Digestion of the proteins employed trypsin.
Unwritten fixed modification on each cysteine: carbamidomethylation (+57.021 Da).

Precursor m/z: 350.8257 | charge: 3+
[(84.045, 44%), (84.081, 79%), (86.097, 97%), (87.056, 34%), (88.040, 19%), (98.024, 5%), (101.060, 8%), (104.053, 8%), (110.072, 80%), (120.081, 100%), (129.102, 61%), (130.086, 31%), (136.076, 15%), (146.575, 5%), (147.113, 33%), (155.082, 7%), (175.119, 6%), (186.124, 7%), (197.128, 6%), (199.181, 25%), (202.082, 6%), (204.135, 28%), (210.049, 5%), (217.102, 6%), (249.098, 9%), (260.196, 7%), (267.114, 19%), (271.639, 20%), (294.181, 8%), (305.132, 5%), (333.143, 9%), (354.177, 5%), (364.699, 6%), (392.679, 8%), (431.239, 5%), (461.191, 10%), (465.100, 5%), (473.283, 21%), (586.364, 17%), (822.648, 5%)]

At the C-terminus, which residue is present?
K (lysine).

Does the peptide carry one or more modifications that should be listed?
No, there is none to report.

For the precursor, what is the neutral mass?
Applying (m/z − 1.00728) × 3 yields 1049.455 Da.

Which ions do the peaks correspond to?
147.11 is y1+ +K, 294.18 is y2+ +F, 431.24 is y3+ +H, 354.18 is y5++ +FE, 129.10 is y1-H2O+, 130.09 is y1-NH3+, 271.64 is y4-H2O++, 87.06 is a1+, 202.08 is a2+, 84.05 is imm E-H2O, 84.08 is imm K-NH3, 88.04 is imm D, 110.07 is imm H, 120.08 is imm F

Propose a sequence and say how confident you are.
  NDNFEHFK - very strong